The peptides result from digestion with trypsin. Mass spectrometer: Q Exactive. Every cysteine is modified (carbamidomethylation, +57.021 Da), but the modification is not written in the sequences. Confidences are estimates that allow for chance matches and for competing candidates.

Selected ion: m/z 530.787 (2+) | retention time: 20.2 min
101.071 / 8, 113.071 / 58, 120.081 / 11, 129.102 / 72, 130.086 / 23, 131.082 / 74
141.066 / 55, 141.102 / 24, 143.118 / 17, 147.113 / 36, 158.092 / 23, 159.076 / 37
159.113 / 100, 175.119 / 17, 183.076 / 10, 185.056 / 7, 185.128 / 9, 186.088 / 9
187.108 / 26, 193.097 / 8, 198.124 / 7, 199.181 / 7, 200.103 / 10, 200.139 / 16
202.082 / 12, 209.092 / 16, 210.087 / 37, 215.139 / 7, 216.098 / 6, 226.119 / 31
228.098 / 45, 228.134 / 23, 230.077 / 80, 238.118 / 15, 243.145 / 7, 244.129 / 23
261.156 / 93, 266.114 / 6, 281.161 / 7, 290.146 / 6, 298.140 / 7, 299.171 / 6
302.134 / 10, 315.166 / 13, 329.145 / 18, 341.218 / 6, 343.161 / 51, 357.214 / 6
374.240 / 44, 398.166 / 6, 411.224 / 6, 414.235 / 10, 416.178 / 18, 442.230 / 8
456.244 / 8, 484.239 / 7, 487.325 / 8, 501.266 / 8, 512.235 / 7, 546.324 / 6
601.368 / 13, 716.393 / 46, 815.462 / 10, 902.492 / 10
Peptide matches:
1. GTSVDNIINK - 99%
Matched intensity: 51%
Fragment ions: 147.113: y1, 261.156: y2, 374.240: y3, 487.325: y4, 601.368: y5, 716.393: y6, 815.462: y7, 902.492: y8, 159.076: b2, 129.102: y1-18, 130.086: y1-17, 243.145: y2-18, 244.129: y2-17, 357.214: y3-17, 141.066: b2-18, 228.098: b3-18, 131.082: a2, 302.134: internal-SVD, 329.145: internal-VDN, 341.218: internal-NII, 343.161: internal-DNI, 416.178: internal-SVDN, 442.230: internal-VDNI, 456.244: internal-DNII